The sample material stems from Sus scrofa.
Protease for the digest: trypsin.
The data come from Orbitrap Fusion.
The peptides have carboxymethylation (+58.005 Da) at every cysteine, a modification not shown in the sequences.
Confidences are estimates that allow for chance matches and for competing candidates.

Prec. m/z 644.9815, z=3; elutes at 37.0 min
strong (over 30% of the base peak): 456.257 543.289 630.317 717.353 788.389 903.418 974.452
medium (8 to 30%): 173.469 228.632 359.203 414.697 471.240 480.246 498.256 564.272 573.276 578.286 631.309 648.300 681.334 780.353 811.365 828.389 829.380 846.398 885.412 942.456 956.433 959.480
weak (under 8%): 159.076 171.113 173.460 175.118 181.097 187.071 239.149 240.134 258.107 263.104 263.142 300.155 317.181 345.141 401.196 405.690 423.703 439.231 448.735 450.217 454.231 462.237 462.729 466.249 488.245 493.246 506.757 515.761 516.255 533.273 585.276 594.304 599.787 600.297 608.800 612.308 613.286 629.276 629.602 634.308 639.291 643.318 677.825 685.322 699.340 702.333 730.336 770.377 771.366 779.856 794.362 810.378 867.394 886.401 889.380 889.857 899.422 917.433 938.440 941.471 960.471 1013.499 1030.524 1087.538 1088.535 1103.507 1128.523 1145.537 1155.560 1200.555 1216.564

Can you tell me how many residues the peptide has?
Peptide length = 18 residues.

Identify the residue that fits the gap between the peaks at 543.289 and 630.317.
The observed gap, 87.028, agrees with the residue mass of serine (S), 87.032.

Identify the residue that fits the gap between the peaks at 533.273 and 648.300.
The spacing of 115.027 matches aspartate (D), whose residue mass is 115.027.

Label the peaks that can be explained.
717.353 -> y7, 456.257 -> y4, 903.418 -> y9, 630.317 -> y6, 543.289 -> y5, 974.452 -> y10, 788.389 -> y8, 846.398 -> b7, 828.389 -> b7-H2O, 829.380 -> b7-NH3, 471.240 -> b8-H2O^2, 573.276 -> b10^2, 564.272 -> b10-H2O^2, 480.246 -> b8^2, 648.300 -> b5, 228.632 -> y4^2, 942.456 -> b8-NH3, 498.256 -> int. PTIAD, 359.203 -> y3, 959.480 -> b8, 414.697 -> b7-H2O^2, 956.433 -> y10-H2O, 885.412 -> y9-H2O, 300.155 -> int. IAD, 506.757 -> b9-H2O^2, 941.471 -> b8-H2O, 1145.537 -> b10, 439.231 -> y4-NH3, 1128.523 -> b10-NH3, 608.800 -> b11^2, 1088.535 -> y11 M+1, 699.340 -> y7-H2O, 187.071 -> int. AD, 175.118 -> y1, 240.134 -> b2-NH3, 423.703 -> b7^2, 1087.538 -> y11, 599.787 -> b11-H2O^2, 1013.499 -> b9-NH3, 515.761 -> b9^2, 643.318 -> y13^2, 159.076 -> int. AS, 1030.524 -> b9, 634.308 -> y13-H2O^2, 770.377 -> y8-H2O, 258.107 -> int. ADA, 613.286 -> y6-NH3, 263.142 -> y5-H2O^2, 886.401 -> y9-NH3, 771.366 -> y8-NH3, 345.141 -> int. ADAS, 263.104 -> int. FD, 612.308 -> y6-H2O, 533.273 -> b4, 239.149 -> b2-H2O, 730.336 -> b14-H2O^2

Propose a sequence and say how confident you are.
QKEFDPTIADASSSPPSR
Assignment confidence: 0.99

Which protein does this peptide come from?
Caldesmon 1 (CALD1, A0A8D0S0Y4), residues 188 to 205 (other genes whose proteins hold it: 22).